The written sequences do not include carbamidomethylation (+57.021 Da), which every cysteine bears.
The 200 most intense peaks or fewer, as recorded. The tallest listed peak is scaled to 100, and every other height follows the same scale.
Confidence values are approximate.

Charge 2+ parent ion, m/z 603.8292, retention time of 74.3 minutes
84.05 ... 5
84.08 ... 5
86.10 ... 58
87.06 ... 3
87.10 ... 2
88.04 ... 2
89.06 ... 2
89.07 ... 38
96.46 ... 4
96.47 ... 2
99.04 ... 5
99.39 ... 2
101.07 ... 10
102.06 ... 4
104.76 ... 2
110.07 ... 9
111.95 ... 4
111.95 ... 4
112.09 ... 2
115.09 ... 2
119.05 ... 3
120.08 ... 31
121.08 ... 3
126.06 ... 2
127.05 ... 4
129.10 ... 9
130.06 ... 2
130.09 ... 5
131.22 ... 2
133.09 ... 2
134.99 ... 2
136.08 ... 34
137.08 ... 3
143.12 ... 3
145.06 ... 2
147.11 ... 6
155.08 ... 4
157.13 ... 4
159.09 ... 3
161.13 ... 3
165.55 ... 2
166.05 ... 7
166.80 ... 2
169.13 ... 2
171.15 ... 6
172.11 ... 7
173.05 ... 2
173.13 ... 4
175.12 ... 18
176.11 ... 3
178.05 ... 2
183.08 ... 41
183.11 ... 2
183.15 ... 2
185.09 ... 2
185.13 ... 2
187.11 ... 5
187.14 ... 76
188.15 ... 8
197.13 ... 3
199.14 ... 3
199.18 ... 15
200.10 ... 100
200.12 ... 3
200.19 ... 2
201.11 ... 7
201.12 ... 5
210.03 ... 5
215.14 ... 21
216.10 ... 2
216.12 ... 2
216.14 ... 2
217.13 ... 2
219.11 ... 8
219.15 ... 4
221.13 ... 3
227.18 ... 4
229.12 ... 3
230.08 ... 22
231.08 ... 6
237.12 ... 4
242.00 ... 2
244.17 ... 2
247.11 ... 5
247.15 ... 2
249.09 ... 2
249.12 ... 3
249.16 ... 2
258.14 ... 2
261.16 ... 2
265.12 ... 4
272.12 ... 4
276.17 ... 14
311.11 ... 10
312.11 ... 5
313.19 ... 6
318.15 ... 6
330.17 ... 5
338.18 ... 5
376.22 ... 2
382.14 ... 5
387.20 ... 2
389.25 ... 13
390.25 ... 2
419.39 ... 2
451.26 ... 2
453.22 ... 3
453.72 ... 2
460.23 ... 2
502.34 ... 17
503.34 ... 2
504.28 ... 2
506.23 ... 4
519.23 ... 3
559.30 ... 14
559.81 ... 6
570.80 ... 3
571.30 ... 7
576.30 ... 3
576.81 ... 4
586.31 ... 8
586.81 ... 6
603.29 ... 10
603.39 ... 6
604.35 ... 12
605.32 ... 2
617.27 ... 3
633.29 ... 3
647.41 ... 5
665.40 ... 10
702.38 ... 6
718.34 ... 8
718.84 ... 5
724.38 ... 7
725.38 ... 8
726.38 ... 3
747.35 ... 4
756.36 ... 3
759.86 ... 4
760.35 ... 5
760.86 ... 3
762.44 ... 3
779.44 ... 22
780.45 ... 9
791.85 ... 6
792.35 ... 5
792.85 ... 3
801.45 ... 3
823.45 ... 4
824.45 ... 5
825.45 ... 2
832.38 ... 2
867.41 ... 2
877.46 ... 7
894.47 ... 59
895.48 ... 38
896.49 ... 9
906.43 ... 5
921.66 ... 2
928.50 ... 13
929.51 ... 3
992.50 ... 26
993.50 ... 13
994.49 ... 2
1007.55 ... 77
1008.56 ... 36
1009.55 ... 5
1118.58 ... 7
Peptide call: AQLDNYLLTR
Est. probability: 0.99
Not ruled out: none in contention
Monoisotopic mass: 1205.6404 Da; Precursor error: +2.8 ppm; Intensity explained: 57%; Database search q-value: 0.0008; Protein: CCR4-NOT transcription complex subunit 1 (WBGene00104951, A0A2A6BAN7); Protein's organism: Pristionchus pacificus; Measured neutral mass: 1205.644 Da; Order not fixed by the main ion series: A1-Q2
Marked peaks: 84.05 = Q-NH3 immonium, 86.10 = L/I immonium, 87.06 = N immonium, 87.10 = L/I immonium isotope, 88.04 = D immonium, 101.07 = Q immonium, 112.09 = R-NH3 immonium, 136.08 = Y immonium, 137.08 = Y immonium isotope, 172.11 = a2, 175.12 = y1, 183.08 = b2-NH3, 187.14 = LT-CO internal, 188.15 = LT-CO internal isotope, 197.13 = LT-H2O internal, 199.18 = LL-CO internal, 200.10 = b2, 200.19 = LL-CO internal isotope, 201.11 = b2 isotope, 201.12 = LD-CO internal, 215.14 = LT internal, 216.14 = LT internal isotope, 227.18 = LL internal, 229.12 = LD internal, 276.17 = y2, 313.19 = b3, 389.25 = y3, 390.25 = y3 isotope, 502.34 = y4, 503.34 = y4 isotope, 504.28 = y8++, 506.23 = LDNY internal, 559.30 = y9-H2O++, 559.81 = y9-H2O++ isotope, 665.40 = y5, 779.44 = y6, 780.45 = y6 isotope, 894.47 = y7, 895.48 = y7 isotope, 896.49 = y7 2nd isotope, 1007.55 = y8, 1008.56 = y8 isotope, 1009.55 = y8 2nd isotope, 1118.58 = y9-NH3
Likely also present: YM(+15.99)AVCLLYR [z=2] - 311.11 = b2, 338.18 = y2, 382.14 = b3, 451.26 = y3, 724.38 = y5, 823.45 = y6, 867.41 = b7

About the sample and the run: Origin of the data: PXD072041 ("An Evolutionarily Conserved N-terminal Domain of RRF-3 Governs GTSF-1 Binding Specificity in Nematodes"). The study covers Caenorhabditis briggsae and Pristionchus pacificus. Recorded for this sample: material: whole animals (gravid adults); genotype: wild type; treatment: IgG control (rabbit IgG); time: adult; extract: immunoprecipitation. The protein sample was treated with trypsin for digestion. Instrument: Q Exactive Plus (fragmentation by HCD).